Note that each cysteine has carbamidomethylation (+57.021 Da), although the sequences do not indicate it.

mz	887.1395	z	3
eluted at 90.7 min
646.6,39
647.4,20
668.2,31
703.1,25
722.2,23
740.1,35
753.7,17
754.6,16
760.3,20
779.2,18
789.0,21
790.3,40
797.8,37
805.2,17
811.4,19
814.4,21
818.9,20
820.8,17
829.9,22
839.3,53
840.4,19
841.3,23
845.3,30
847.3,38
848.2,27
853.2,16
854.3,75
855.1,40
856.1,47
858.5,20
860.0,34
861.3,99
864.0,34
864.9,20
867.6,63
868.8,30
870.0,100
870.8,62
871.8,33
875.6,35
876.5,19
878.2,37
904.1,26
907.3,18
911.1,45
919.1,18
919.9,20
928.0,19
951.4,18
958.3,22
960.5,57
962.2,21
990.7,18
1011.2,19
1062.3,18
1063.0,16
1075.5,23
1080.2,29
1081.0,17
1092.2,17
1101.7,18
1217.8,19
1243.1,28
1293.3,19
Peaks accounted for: 740.1 y6; 1080.2 y10; 867.6 y17^2+; 790.3 b15^2+; 854.3 b17^2+ +GA; 960.5 b19^2+ +IV; 1075.5 b21^2+ +DD; 1243.1 b24^2+ +SFT; 1062.3 y10-H2O; 818.9 y16^2+ or b16^2+; 839.3 y7 or b7; 911.1 b18^2+ or y18^2+; 1081.0 y10 isotope
Putative peptide: LRDLLDISPALTEAAGAIVDDSFTR - 0.90
Molecular formula: C116H191N31O40
Calculated mass: 2658.3865 Da
Mass error: +3.8 ppm
Matched intensity: 26%
Cleavages seen: 6 of 24
Stretches of unproven order: L1-S8, P9-A15, G16-A17, I18-V19, S22-T24

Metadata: Proteins were proteolysed with trypsin. Precursor fragmentation: CID. Fragment m/z values are accurate only to about 0.5.